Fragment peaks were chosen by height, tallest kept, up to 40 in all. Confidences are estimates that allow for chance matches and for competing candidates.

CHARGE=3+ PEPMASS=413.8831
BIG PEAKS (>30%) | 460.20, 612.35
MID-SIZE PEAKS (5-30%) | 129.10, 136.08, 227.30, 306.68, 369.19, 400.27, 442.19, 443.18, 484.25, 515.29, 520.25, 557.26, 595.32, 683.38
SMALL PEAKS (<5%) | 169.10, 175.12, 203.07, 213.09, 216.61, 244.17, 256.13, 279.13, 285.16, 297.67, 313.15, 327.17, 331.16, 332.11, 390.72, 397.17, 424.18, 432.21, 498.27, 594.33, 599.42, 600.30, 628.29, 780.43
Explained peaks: 129.10 -> y1-H2O; 169.10 -> PA internal; 203.07 -> SD internal; 213.09 -> PD internal; 244.17 -> y2; 279.13 -> b5^2; 297.67 -> y5-H2O^2; 306.68 -> y5^2; 313.15 -> b3-H2O; 331.16 -> b3; 332.11 -> SDE internal; 369.19 -> PDR internal; 390.72 -> y7^2; 400.27 -> y3; 432.21 -> a4; 442.19 -> b4-H2O; 443.18 -> b4-NH3; 460.20 -> b4; 498.27 -> y4-NH3; 515.29 -> y4; 557.26 -> b5; 594.33 -> y5-H2O; 595.32 -> y5-NH3; 600.30 -> a6; 612.35 -> y5; 628.29 -> b6; 683.38 -> y6; 780.43 -> y7
Candidate sequences:
1. KSDEPAPDRPK (firm)
Modifications: none
Elemental formula: C52H86N16O19
Precursor mass error: +1.6 ppm
Intensity explained: 86%
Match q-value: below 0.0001
Measured neutral mass: 1238.627 Da
Stretches of unproven order: K1-D3, P10-K11

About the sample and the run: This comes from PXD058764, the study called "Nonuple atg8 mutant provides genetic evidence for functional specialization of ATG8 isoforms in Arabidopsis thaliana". Organism: Arabidopsis thaliana. Experimental condition: strain: Col-0; material: seedlings, 7-day-old; extract: streptavidin pull-down of biotinylated proteins, on-bead trypsin digest. Protease: trypsin. The peptide ions were fragmented by HCD; the mass spectrometer was Orbitrap Exploris 480.